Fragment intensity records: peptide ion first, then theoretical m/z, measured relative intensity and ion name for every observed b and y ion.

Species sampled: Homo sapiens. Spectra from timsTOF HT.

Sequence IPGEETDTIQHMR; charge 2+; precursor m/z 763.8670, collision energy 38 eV
306.159	22	y2
397.208	20	b4
526.251	40	b5
571.277	23	y4
684.361	100	y5
742.325	16	b7
785.409	42	y6
843.373	15	b8
900.436	67	y7
1001.483	31	y8
1130.526	44	y9
1259.568	43	y10
1316.590	16	y11

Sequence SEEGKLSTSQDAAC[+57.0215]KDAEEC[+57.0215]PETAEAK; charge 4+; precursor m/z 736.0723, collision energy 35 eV
217.082	50	b2
347.193	53	y3
373.190	100	y7++
453.205	75	y8++
519.277	46	y5
531.241	73	b5
581.765	61	b11++
644.325	31	b6
648.320	23	y6
731.357	37	b7
739.327	65	y13++
745.373	90	y7
819.343	63	y14++
832.405	33	b8
854.378	82	b16++
854.861	87	y15++
889.897	35	b17++
890.380	56	y16++
905.403	31	y8
947.893	40	y17++
954.418	51	b18++
1018.939	82	b19++
1034.446	57	y9
1055.439	49	y19++
1098.955	39	b20++
1162.522	21	b11

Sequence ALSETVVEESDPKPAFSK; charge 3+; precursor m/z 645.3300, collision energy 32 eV
272.160	62	b3
381.213	16	y3
488.759	45	y9++
549.303	25	y5
553.280	37	y10++
617.801	85	y11++
667.335	23	y12++
716.870	71	y13++
767.393	69	y14++
774.451	100	y7
831.915	37	y15++
875.431	35	y16++
889.478	31	y8
976.510	18	y9
1105.552	31	y10
1234.595	29	y11
1333.663	25	y12
1533.780	21	y14

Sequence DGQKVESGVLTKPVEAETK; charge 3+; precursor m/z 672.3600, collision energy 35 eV
248.160	35	y2
401.190	66	b8++
429.209	86	b4
448.240	35	y4
528.278	100	b5
557.791	44	b11++
558.319	89	y10++
577.283	30	y5
636.364	31	y12++
657.320	70	b6
676.351	28	y6
679.880	62	y13++
744.352	35	b7
773.404	59	y7
793.935	35	y15++
801.374	35	b8
857.983	55	y16++
884.460	30	b17++
900.442	27	b9
901.499	45	y8
934.984	58	b18++
1002.547	28	y9
1013.526	34	b10
1114.574	56	b11

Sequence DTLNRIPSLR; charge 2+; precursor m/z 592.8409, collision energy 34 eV
444.209	46	b4
472.288	100	y4
585.372	17	y5
600.310	20	b5
897.479	29	b8